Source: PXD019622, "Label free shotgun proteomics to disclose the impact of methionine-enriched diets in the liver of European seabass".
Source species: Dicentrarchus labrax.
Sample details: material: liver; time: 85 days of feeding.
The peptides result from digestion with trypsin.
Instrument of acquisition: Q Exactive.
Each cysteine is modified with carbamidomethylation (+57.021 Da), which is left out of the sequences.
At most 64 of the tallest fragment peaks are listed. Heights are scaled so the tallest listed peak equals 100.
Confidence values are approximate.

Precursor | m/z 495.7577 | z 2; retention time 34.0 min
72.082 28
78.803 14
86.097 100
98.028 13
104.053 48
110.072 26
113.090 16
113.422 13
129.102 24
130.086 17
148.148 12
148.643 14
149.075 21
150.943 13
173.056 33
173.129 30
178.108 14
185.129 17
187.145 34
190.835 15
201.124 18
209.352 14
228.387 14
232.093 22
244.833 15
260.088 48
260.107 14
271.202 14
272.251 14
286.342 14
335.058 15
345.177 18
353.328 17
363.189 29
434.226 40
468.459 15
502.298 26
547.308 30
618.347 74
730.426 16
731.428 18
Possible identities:
* DGSIAIASEK	0.99
Modifications: none
Formula: C41H71N11O17
Share of listed intensity explained: 53%
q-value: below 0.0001
From protein: Succinyl-CoA:3-ketoacid-coenzyme A transferase (oxct1a, A0A8C4H571)
Organism: Dicentrarchus labrax
Order taken from the database: D1-G2, S8-K10
Peak identities:
L/I immonium	86.097
y1-H2O	129.102
y1-NH3	130.086
b2	173.056
internal SI-CO	173.129
internal IA	185.129
internal SI	201.124
a3	232.093
b3	260.088
y3-H2O	345.177
y3	363.189
y4	434.226
y5	547.308
y6	618.347
y7	731.428